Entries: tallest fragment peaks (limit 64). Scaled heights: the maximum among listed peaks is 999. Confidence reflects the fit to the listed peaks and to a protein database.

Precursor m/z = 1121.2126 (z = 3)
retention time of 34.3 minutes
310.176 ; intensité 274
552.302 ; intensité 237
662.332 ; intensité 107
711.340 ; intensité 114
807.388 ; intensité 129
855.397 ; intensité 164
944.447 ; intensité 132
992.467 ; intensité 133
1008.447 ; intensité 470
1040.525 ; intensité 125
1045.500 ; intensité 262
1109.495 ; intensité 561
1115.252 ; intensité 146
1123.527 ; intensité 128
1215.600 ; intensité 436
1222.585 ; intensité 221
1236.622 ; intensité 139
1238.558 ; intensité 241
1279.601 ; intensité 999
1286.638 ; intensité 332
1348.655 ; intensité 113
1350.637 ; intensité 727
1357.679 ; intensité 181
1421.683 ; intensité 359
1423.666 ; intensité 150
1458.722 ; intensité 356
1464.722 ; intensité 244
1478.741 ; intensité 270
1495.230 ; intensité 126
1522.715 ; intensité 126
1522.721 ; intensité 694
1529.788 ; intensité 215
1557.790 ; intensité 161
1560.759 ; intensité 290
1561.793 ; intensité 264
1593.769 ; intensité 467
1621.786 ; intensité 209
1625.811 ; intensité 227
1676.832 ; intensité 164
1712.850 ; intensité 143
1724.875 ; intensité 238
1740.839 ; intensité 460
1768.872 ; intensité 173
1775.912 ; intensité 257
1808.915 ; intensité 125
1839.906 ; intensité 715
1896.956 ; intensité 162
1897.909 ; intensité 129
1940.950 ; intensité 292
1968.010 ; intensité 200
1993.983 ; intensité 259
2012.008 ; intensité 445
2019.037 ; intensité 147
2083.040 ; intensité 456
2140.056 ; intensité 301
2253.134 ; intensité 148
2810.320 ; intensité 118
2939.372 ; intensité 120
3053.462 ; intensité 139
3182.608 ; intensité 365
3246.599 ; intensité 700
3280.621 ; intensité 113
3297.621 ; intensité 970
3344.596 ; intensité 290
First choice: DPNEKRDHM[+15.9949]VLLEFVTAAGITHGM[+15.9949]DELYK (secure, 98%)
Mods: oxidation on M9 and oxidation on M24
Molecular formula: C146H229N39O48S2
Theoretical neutral mass: 3360.6119 Da
Error: +1.2 ppm
Share of listed intensity explained: 74%
Cleavages seen: 17 of 28
Source protein: Green fluorescent protein (GFP, P42212)
Position in protein: 210-238
Organism: Aequorea victoria
Order not shown by the fragments: P2-D7, M9-V10, H22-D25, Y28-K29
Fragment assignments: 310.176 (y2 +YK); 552.302 (y4 +EL); 1008.447 (y8); 1109.495 (y9 +T); 1222.585 (y10 +I); 1279.601 (y11 +G); 1350.637 (y12 +A); 1421.683 (y13 +A); 711.340 (y13^2+); 1522.721 (y14 +T); 1621.786 (y15 +V); 1768.872 (y16 +F); 1897.909 (y17 +E); 3246.599 (y28); 855.397 (b7); 992.467 (b8 +H); 1238.558 (b10 +M[+15.9949]V); 1464.722 (b12 +LL); 1593.769 (b13 +E); 1740.839 (b14 +F); 1839.906 (b15 +V); 1940.950 (b16 +T); 2012.008 (b17 +A); 2083.040 (b18 +A); 2140.056 (b19 +G); 2253.134 (b20 +I); 2810.320 (b25); 2939.372 (b26 +E); 807.388 (y7-64); 944.447 (y8-64); 1045.500 (y9-64); 1215.600 (y11-64); 1286.638 (y12-64); 1357.679 (y13-64); 1458.722 (y14-64); 1557.790 (y15-64); 3182.608 (y28-64); 1676.832 (b14-64); 1775.912 (b15-64); 1993.983 (b17-18); 2019.037 (b18-64); 1712.850 (a14)

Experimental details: The biological material was derived from Homo sapiens. The protein sample was treated with trypsin for digestion. Instrument used: Q Exactive. Fragmentation used: HCD.